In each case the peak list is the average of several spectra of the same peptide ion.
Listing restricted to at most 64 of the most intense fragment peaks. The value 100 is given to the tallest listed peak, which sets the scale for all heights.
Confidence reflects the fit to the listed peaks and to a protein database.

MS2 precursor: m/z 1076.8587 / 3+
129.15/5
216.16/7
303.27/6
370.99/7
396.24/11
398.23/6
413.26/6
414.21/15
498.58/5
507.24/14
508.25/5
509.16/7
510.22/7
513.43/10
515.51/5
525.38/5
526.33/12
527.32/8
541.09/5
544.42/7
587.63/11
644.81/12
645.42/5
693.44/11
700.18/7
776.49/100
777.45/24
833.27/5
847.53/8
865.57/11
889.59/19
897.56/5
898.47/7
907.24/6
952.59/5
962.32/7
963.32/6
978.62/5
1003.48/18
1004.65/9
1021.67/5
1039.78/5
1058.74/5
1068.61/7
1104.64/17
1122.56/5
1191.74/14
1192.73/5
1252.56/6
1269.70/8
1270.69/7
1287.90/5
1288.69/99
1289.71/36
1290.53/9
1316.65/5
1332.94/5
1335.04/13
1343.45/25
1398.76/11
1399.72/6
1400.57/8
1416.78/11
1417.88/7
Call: QSNTLPDKPSPATASSTEQPSTNLPATSSASR
Confidence in the match: 90%
Molecular formula: C132H218N40O54; Calculated monoisotopic mass: 3227.5542 Da; Intensity explained: 64%; Backbone bonds with an ion: 11 of 31
Annotation: {"216.16": "b2", "413.26": "b4-H2O", "414.21": "b4-NH3", "507.24": "y5", "508.25": "y5+i", "526.33": "b5-H2O", "544.42": "b5", "644.81": "y13²⁺", "776.49": "y8", "777.45": "y8+i", "889.59": "y9", "907.24": "b18²⁺", "1003.48": "y10", "1004.65": "y10+i", "1068.61": "b10", "1104.64": "y11", "1191.74": "y12", "1192.73": "y12+i", "1288.69": "y13", "1289.71": "y13+i", "1343.45": "y27²⁺", "1398.76": "y14-H2O", "1416.78": "y14", "1417.88": "y14+i"}

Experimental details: The sample was taken from Zea mays. Precursor fragmentation: HCD. Fragment masses are of low resolution, good to about 0.5 m/z.